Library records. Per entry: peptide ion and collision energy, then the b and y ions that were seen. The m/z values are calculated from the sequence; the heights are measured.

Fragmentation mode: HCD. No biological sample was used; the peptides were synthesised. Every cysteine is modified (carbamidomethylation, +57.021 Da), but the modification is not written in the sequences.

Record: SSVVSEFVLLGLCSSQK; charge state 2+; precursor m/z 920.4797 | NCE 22
274.140	86	b3
362.203	145	y3
373.208	102	b4
449.235	105	y4
609.266	168	y5
722.350	145	y6
779.372	999	y7
835.420	147	b8
892.456	557	y8
948.504	242	b9
1005.540	417	y9
1061.588	193	b10
1104.608	210	y10
1118.609	93	b11
1467.751	192	y13

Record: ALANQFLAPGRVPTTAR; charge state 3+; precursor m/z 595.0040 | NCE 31
175.119	90	y1
185.128	476	b2
246.156	4	y2
256.166	91	b3
273.156	9	y5²⁺
347.204	3	y3
370.208	54	b4
400.741	4	y7²⁺
429.251	18	y8²⁺
448.251	11	y4
477.778	426	y9²⁺
498.267	55	b5
513.296	472	y10²⁺
545.304	71	y5
569.838	659	y11²⁺
643.372	839	y12²⁺
644.373	242	y6
645.336	23	b6
707.402	370	y13²⁺
758.420	5	b7
764.423	534	y14²⁺
799.942	999	y15²⁺
804.946	8	b16²⁺
856.484	18	y16²⁺
857.495	11	y8
954.548	8	y9
1025.585	4	y10

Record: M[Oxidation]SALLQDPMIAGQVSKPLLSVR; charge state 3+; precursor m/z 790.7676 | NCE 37
175.119	340	y1
235.075	999	b2
306.112	717	b3
361.219	78	y3
419.196	173	b4
474.303	79	y4
592.362	80	y11²⁺
684.440	596	y6
798.469	291	y15²⁺
812.535	140	y7
855.982	65	y16²⁺
899.567	455	y8
998.636	257	y9
1126.694	69	y10
1183.716	432	y11
1254.753	547	y12
1367.837	89	y13
1595.930	70	y15

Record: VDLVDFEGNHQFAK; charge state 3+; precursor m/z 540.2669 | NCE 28
147.113	114	y1
215.103	419	b2
218.150	92	y2
328.187	241	b3
365.218	86	y3
401.204	48	y7²⁺
465.725	66	y8²⁺
493.277	53	y4
539.259	392	y9²⁺
596.773	965	y10²⁺
630.336	80	y5
646.307	852	y11²⁺
702.849	999	y12²⁺
744.379	24	y6
760.362	892	y13²⁺
801.400	266	y7
930.443	172	y8
1077.511	112	y9
1192.538	293	y10

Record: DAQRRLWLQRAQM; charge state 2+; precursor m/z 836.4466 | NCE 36
187.071	181	b2
315.130	39	b3
471.231	86	b4
505.255	57	y4
601.335	54	y9²⁺
662.373	88	b10²⁺
679.385	79	y10²⁺
740.416	43	b6
746.398	43	y6
761.921	224	b12²⁺
778.933	999	y12²⁺
932.477	69	y7
1045.561	51	y8
1201.662	63	y9

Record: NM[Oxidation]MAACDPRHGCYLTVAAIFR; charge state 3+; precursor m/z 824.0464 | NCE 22
175.119	20	y1
262.086	126	b2
393.126	119	b3
464.163	94	b4
535.200	71	b5
577.346	24	y5
600.739	31	b10²⁺
676.414	17	y6
695.231	19	b6
704.364	29	y12²⁺
709.265	17	b12²⁺
777.462	71	y7
790.797	42	b13²⁺
810.258	129	b7
830.941	999	y14²⁺
847.339	58	b14²⁺
888.454	63	y15²⁺
890.546	28	y8
897.863	18	b15²⁺
947.397	24	b16²⁺
968.469	204	y16²⁺
982.915	19	b17²⁺
1003.988	247	y17²⁺
1018.434	22	b18²⁺
1039.507	299	y18²⁺
1105.027	178	y19²⁺
1270.661	20	y11

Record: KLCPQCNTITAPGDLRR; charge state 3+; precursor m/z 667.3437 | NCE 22
175.119	83	y1
222.656	381	y3²⁺
242.186	65	b2
357.206	127	y6²⁺
402.217	218	b3
443.249	120	y8²⁺
501.728	83	b8²⁺
607.336	46	y11²⁺
608.794	78	b10²⁺
644.313	50	b11²⁺
713.405	143	y6
799.907	999	y14²⁺
879.922	604	y15²⁺
913.456	115	b16²⁺
936.464	569	y16²⁺
1115.534	47	b9
1556.720	48	b14

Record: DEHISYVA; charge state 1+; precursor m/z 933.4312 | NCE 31
382.136	999	b3
495.220	278	b4
582.252	188	b5
689.362	17	y6
745.315	65	b6
844.384	64	b7

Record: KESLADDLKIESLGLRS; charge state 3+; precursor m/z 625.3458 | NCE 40
106.050	37	y1
258.145	170	b2
262.151	51	y2
345.177	48	b3
375.235	26	y3
432.257	272	y4
458.261	70	b4
501.801	109	y9²⁺
529.298	77	b5
545.341	277	y5
558.343	33	y10²⁺
632.373	627	y6
644.325	99	b6
673.370	15	y12²⁺
708.888	61	y13²⁺
759.352	222	b7
761.415	999	y7
765.430	15	y14²⁺
808.946	41	y15²⁺
872.436	131	b8
874.499	978	y8
1000.531	32	b9
1002.594	257	y9
1115.678	87	y10
1230.705	30	y11
1345.732	44	y12
1416.769	45	y13

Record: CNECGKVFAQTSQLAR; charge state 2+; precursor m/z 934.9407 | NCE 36
175.119	193	y1
246.156	60	y2
275.081	318	b2
359.240	45	y3
404.123	451	b3
564.154	45	b4
574.331	62	y5
621.176	35	b5
675.378	119	y6
749.271	36	b6
803.437	190	y7
848.339	129	b7
874.474	493	y8
1021.543	999	y9
1120.611	596	y10
1248.706	61	y11
1305.727	265	y12
1465.758	99	y13

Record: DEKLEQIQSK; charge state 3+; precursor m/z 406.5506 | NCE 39
147.113	999	y1
234.145	981	y2
245.077	141	b2
362.203	409	y3
373.172	118	b3
475.287	241	y4
486.256	348	b4
603.346	45	y5
615.298	161	b5
732.389	72	y6

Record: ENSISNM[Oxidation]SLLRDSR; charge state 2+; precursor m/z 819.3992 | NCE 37
175.119	98	y1
244.093	85	b2
262.151	999	y2
331.125	117	b3
377.178	47	y3
423.743	20	y7²⁺
444.209	12	b4
846.479	13	y7
1376.647	32	b12

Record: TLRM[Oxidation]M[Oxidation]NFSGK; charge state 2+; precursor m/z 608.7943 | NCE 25
147.113	631	y1
204.134	999	y2
215.139	108	b2
291.166	763	y3
371.240	236	b3
438.235	138	y4
463.715	136	b7²⁺
501.728	282	y8²⁺
507.231	134	b8²⁺
552.278	157	y5
558.270	132	y9²⁺
665.311	118	b5
779.354	221	b6
926.422	691	b7
1013.454	739	b8
1070.476	644	b9